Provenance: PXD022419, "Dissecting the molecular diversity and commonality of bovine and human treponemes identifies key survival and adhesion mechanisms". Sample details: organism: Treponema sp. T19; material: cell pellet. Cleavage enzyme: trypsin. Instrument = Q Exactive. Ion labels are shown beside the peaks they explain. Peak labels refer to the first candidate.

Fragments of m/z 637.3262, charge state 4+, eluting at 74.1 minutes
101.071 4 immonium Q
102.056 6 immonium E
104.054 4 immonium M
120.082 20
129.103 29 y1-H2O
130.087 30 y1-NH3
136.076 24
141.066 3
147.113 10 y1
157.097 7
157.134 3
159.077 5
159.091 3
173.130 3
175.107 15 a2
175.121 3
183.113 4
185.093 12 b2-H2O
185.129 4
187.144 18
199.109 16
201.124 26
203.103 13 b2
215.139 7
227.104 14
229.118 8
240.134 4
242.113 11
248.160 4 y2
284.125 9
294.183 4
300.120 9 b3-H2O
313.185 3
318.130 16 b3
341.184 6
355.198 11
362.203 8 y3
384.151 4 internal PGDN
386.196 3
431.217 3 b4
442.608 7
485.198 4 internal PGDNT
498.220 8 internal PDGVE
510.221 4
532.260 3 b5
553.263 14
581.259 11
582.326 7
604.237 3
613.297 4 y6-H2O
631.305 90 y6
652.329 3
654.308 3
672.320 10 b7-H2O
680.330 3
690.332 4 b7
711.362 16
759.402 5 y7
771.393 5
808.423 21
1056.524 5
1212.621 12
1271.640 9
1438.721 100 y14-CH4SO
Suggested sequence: TTDITGTIQLPDGVEM[Oxidation]VKPGDNTK
Confidence in the match: probable, 90%
Mods: oxidation on M16
Error: +6.9 ppm
Explained intensity: 53%
Bond coverage: 10 of 23
Precursor neutral mass: 2545.276 Da
Residues whose order the peaks leave open: G6-T7, I8-V17, P19-D21